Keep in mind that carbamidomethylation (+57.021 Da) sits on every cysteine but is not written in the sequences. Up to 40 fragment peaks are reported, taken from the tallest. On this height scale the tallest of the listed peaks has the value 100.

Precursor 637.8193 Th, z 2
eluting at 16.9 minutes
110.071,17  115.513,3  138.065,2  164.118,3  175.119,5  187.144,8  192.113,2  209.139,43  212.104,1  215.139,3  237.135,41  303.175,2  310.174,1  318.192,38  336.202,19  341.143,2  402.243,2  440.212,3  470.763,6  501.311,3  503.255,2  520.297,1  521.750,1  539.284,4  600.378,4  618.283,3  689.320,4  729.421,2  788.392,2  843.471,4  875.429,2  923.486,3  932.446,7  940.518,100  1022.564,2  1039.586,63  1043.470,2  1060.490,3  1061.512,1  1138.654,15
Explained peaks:
ion	m/z
y1	175.119
a2	187.144
b2	215.139
y2	303.175
y4	503.255
y10-18(2+)	521.750
y5	618.283
y6	689.320
y7	788.392
y8	875.429
y9	932.446
y10-17	1043.470
y10	1060.490
Likeliest peptide: TLQGSVADAEQR, 0.90
Molecular formula: C51H87N17O21; Monoisotopic mass: 1273.6262 Da; Precursor mass error: -1.7 ppm; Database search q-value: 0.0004; Source protein: KRT4 protein (KRT4, A4IFP2); Location: 388-399; Precursor neutral mass: 1273.624 Da; Cleavage: one end was not made by the enzyme; Order taken from the database: T1-L2, A9-E10

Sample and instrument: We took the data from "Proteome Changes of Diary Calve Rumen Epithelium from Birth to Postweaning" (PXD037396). Sample source (organism): Bos taurus. Cleaved with trypsin. MS2 spectra: HCD, acquired on Q Exactive HF.